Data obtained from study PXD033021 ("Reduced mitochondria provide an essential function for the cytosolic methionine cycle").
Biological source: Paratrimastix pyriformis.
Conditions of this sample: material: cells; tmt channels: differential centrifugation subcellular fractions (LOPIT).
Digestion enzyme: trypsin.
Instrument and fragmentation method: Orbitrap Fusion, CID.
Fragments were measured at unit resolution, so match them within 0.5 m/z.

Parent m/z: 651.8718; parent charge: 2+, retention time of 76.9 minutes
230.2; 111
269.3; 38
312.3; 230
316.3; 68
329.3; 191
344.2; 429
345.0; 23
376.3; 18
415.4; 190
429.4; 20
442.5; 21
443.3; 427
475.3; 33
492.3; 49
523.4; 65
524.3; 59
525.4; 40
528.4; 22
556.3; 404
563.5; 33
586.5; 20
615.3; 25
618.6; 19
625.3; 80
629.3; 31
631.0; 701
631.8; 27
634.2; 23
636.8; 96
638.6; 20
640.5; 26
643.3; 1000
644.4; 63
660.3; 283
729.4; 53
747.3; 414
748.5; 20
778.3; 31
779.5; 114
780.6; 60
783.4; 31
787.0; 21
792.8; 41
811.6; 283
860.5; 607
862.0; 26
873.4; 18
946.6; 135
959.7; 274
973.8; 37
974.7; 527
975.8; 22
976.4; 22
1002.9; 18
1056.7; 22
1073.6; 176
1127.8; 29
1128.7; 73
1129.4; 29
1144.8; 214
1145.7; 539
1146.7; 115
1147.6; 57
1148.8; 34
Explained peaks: 329.3 -> y3 +PGR, 492.3 -> y4 +Y, 563.5 -> y5 +A, 660.3 -> y6 +P, 747.3 -> y7 +S, 860.5 -> y8 +L, 959.7 -> y9 +V, 344.2 -> b1 +(tmt)-N, 443.3 -> b2 +V, 556.3 -> b3 +L, 811.6 -> b6 +SPA, 974.7 -> b7 +Y, 1128.7 -> b9 +PG, 312.3 -> y3-17, 475.3 -> y4-17, 729.4 -> y7-18, 625.3 -> b4-18, 316.3 -> a1, 415.4 -> a2, 528.4 -> a3, 615.3 -> a4, 946.6 -> a7, 748.5 -> y7 M+1, 975.8 -> b7 M+1
Peptide candidates:
* (tmt)-NVLSPAYPGR (99%)
PTMs: a TMT 6/10/11-plex tag on the N-terminus
Elemental formula: C56[13C]4H96N15[15N]O16
Monoisotopic mass: 1301.7295 Da
Mass error: -0.3 ppm
Cleavages seen: 8 of 9
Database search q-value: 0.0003
Observed mass: 1301.729 Da